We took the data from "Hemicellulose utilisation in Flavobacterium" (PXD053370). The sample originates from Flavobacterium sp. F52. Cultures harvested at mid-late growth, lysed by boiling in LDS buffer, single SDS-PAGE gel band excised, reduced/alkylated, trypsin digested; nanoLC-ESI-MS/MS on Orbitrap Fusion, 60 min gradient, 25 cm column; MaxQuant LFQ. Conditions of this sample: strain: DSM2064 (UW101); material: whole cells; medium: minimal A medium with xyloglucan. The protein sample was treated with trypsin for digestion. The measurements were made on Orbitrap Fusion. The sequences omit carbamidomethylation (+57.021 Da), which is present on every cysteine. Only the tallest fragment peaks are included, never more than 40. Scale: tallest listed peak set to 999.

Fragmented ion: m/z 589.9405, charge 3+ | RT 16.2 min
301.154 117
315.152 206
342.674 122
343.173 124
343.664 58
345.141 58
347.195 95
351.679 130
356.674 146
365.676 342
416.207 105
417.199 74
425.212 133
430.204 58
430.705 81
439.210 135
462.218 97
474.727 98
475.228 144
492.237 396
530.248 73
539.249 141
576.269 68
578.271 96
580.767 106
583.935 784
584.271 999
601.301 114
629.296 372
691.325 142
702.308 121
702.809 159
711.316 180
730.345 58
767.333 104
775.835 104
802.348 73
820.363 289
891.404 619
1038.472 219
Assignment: RFMGHTFAETQDEAK
Match probability: 99%
Not ruled out: none close
Modifications: none
Formula: C76H114N22O25S
Precursor error: -2.8 ppm
Matched intensity: 81%
Bond coverage: 9 of 14
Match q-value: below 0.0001
Neutral mass: 1766.800 Da
Order taken from the database: R1-G4, T10-Q11, A14-K15
Identified fragments:
315.15 b5++
345.14 TQD internal
347.20 y3
356.67 b6-H2O++
365.68 b6++
430.20 b7-H2O++
439.21 b7++
462.22 y4
474.73 b8++
492.24 b4
530.25 b9-H2O++
539.25 b9++
580.77 b10-H2O++
583.94 precursor-H2O+++
584.27 precursor-NH3+++
601.30 a5
629.30 b5
691.33 y6
702.31 b12-H2O++
702.81 b12-NH3++
711.32 b12++
730.35 b6
775.84 b13++
820.36 y7
891.40 y8
1038.47 y9